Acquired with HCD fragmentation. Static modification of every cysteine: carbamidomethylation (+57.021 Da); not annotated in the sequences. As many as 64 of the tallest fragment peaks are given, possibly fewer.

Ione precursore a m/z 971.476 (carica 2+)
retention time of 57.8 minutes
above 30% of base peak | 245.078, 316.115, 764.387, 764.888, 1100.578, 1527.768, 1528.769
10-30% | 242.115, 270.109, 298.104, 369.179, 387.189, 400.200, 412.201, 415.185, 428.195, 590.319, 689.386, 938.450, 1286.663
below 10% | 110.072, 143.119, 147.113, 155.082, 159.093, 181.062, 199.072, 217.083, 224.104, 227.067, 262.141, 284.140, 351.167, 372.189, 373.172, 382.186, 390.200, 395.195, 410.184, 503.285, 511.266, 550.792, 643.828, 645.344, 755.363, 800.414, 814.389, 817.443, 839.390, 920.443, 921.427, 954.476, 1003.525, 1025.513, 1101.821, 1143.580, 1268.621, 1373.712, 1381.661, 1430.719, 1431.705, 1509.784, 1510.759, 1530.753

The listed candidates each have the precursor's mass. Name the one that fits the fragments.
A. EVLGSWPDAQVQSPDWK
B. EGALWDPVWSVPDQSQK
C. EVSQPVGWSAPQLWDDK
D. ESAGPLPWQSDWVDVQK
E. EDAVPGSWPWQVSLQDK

EDAVPGSWPWQVSLQDK (E). How many b and y ions match? 1 for A, 1 for B, 2 for C, 2 for D and 18 for E.

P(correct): 99%
What each peak is: 1528.769 y13 M+1 | 1527.768 y13 | 316.115 b3 | 1100.578 y9 | 764.888 y13++ M+1 | 764.387 y13++ | 245.078 b2 | 298.104 b3-H2O | 590.319 y5 | 242.115 internal PGS | 428.195 internal PGSW | 387.189 a4 | 412.201 internal PWQ | 689.386 y6 | 415.185 b4 | 1286.663 y10 | 227.067 b2-H2O | 511.266 internal PWQV | 155.082 internal PG | 503.285 y4 | 817.443 y7 | 159.093 immonium W | 390.200 y3 | 262.141 y2 | 1003.525 y8 | 224.104 internal PGS-H2O | 550.792 y9++ | 284.140 internal WP | 1430.719 y12 | 372.189 y3-H2O | 800.414 y7-NH3 | 373.172 y3-NH3 | 147.113 y1 | 217.083 a2 | 643.828 y10++